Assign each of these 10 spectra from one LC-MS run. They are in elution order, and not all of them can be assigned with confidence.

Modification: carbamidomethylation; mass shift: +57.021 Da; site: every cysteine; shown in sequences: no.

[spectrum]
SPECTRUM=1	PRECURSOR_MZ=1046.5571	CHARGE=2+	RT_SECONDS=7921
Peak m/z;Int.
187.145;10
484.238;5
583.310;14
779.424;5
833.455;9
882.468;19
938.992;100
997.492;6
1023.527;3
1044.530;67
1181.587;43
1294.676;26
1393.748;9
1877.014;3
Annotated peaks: a2 = 187.145 | int(PSEGL) = 484.238 | int(PSEGLV) = 583.310 | b8-18 = 779.424 | y17^2 = 938.992 | y9 = 1044.530 | y10 = 1181.587 | y11 = 1294.676 | y12 = 1393.748
Interpretation: TIPSEGLVIHPTTEQALER picked at isotope +1
Confidence: 90%
PTMs: none
Matched intensity: 88%
Taxon: Pseudomonas putida

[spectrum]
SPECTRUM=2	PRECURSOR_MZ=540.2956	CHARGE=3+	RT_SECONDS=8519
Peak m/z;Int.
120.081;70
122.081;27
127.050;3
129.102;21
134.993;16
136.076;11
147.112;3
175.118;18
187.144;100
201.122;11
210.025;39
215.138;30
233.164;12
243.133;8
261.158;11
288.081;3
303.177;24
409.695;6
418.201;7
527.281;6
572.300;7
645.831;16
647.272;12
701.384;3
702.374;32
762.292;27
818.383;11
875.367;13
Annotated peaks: imm. F = 120.081 | y1-18 = 129.102 | y1 = 147.112 | a2 = 187.144 | b2 = 215.138 | y2 = 261.158 | y9^2 = 572.300 | y10^2 = 645.831 | y5 = 701.384 | y11^2 = 702.374
Interpretation: TILFVDEVHRFNK picked at isotope +1
Confidence: 99%
PTMs: none
Matched intensity: 54%
Taxon: Pseudomonas putida

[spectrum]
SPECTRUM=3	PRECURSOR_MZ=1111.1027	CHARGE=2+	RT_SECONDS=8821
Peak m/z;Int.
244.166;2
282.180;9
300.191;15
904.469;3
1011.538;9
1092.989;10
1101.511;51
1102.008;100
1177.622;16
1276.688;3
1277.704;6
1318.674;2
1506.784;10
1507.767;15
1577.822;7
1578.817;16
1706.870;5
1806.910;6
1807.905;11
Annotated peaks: b3-18 = 282.180 | b3 = 300.191 | y10 = 1177.622 | y11 = 1276.688 | y13 = 1506.784 | y14 = 1577.822 | y14 isotope = 1578.817 | y16 = 1806.910 | y16 isotope = 1807.905
Interpretation: VVTITQATEVGTVYRPDELK picked at isotope +2
Confidence: 35%
Other possibilities: VVTLTQATEVGTVYRPDELK picked at isotope +2 (35%); VVTITQATEVGSVYRPEELK picked at isotope +2 (20%); other (10%)

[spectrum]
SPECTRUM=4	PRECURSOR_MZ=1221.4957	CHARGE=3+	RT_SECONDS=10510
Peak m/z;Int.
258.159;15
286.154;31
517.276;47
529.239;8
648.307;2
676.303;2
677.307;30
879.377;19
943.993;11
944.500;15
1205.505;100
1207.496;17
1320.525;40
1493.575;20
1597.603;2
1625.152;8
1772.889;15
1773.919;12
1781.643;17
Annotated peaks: a2 = 258.159 | b2 = 286.154 | y4 = 517.276 | b4 = 529.239 | a5 = 648.307 | b5 = 676.303 | y5 = 677.307 | y7 = 879.377 | y10 = 1205.505 | y11 = 1320.525 | y26^2 = 1493.575 | y13 = 1597.603
Interpretation: VWQDFPSAVHCNGN[+0.9840]GACYNYDPNDAMCPSWK picked at isotope +1
Confidence: 45%
Other possibilities: VWQDFPSAVHCN[+0.9840]GNGACYNYDPNDAMCPSWK picked at isotope +1 (40%); other (15%)
Taxon: Pseudomonas putida

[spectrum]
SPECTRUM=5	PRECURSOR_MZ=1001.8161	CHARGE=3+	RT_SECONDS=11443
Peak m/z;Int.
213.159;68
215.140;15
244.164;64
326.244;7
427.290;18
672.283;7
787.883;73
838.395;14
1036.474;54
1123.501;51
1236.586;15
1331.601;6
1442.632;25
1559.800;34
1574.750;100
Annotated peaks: int(LLIS) = 427.290 | b11^2 = 672.283 | y8 = 1036.474 | y9 = 1123.501 | y10 = 1236.586 | b12 = 1442.632 | y13 = 1559.800
Interpretation: FGIDESQEHYHVPLLISPYSYSTYR picked at isotope +2
Confidence: 60%
Other possibilities: other (40%)

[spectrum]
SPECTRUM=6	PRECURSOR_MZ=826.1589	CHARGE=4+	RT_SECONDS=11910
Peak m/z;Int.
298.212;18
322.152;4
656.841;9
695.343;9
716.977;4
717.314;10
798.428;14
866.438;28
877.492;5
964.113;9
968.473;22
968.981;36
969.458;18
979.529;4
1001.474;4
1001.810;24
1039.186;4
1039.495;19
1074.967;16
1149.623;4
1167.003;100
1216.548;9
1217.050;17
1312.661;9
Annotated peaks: b3 = 298.212 | y17^3 = 716.977 | y17^3 isotope = 717.314 | y25^3 = 1001.474 | y25^3 isotope = 1001.810 | y26^3 = 1039.186 | y17^2 = 1074.967 | y19^2 = 1167.003 | y20^2 = 1216.548 | y20^2 isotope = 1217.050
Interpretation: ALLLDTLKVPSPDCYLRPEGMSWEEHSR picked at isotope +2
Confidence: 30%
Other possibilities: ALLLDTIKVPSPDCYLRPEGMSWEEHSR picked at isotope +2 (30%); other (40%)

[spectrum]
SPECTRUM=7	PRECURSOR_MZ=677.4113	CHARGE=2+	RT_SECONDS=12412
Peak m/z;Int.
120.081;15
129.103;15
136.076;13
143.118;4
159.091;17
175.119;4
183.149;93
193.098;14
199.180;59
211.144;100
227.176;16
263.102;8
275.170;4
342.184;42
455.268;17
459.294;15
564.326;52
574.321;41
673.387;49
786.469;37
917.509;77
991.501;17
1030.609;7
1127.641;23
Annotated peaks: y1-18 = 129.103 | int(IP-28) = 183.149 | a2 = 199.180 | int(IP) = 211.144 | b2 = 227.176 | y3 = 275.170 | int(PLM) = 342.184 | int(IPLM) = 455.268 | y5 = 459.294 | y11^2 = 564.326 | y6 = 574.321 | y7 = 673.387 | y8 = 786.469 | y9 = 917.509 | y10 = 1030.609 | y11 = 1127.641
Interpretation: LIPLMIVN[+0.9840]ALAGK
Confidence: 99%
PTMs: deamidation on N8
Matched intensity: 88%
Taxon: Pseudomonas putida

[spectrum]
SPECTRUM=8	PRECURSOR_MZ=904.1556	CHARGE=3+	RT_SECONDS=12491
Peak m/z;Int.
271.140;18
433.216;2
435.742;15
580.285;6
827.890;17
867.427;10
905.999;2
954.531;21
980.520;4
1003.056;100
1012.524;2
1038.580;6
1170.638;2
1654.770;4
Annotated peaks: b3 = 271.140 | y18^2 = 905.999 | y19^2 = 954.531 | y20^2 = 1003.056 | y21^2 = 1038.580 | y23^2 = 1170.638
Interpretation: GNVVYTAPPPSSGGVALAQLLGIKEDR picked at isotope +1
Confidence: 60%
Other possibilities: other (40%)

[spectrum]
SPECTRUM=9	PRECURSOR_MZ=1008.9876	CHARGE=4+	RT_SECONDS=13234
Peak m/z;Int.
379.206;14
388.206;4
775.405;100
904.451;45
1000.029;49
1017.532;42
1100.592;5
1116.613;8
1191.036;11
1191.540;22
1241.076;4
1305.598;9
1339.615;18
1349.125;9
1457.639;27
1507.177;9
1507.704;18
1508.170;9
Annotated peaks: y3 = 379.206 | y7^2 = 388.206 | y7 = 775.405 | y8 = 904.451 | y9 = 1017.532 | b23^2 = 1191.036 | b23^2 isotope = 1191.540 | b29^2 = 1507.177
Interpretation: DAGYSGSVGFRPGRVDASQEQTDVESFAVLEPLADGFR picked at isotope +3
Confidence: 60%
Other possibilities: other (40%)

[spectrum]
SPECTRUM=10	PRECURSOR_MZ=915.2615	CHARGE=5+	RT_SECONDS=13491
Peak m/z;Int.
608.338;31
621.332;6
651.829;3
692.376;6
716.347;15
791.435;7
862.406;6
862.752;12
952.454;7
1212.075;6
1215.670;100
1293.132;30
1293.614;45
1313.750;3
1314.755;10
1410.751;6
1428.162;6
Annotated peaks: y10^2 = 608.338 | b11^2 = 651.829 | b12^2 = 716.347 | b22^3 = 862.406 | y10 = 1215.670 | b22^2 = 1293.132
Interpretation: FADKESHQVFIEPEGLNTHELYPN[+0.9840]GISTSLPFDVQLELVR picked at isotope +2
Confidence: 30%
Other possibilities: FADKESHQVFIEPEGLN[+0.9840]THELYPNGISTSLPFDVQLELVR picked at isotope +2 (30%); other (40%)

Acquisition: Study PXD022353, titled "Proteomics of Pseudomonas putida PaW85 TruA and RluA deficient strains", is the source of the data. Material from Pseudomonas putida KT2440 was analysed. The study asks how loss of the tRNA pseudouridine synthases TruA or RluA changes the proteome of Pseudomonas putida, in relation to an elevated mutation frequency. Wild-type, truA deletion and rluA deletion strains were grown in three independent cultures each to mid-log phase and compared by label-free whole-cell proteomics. Sample details: strain: PaW85 (KT2440 isogenic); material: whole cells; genotype: rluA deletion; medium: M9 glucose + casamino acids; time: mid-log phase. Digest: trypsin. Spectra were acquired on LTQ Orbitrap XL.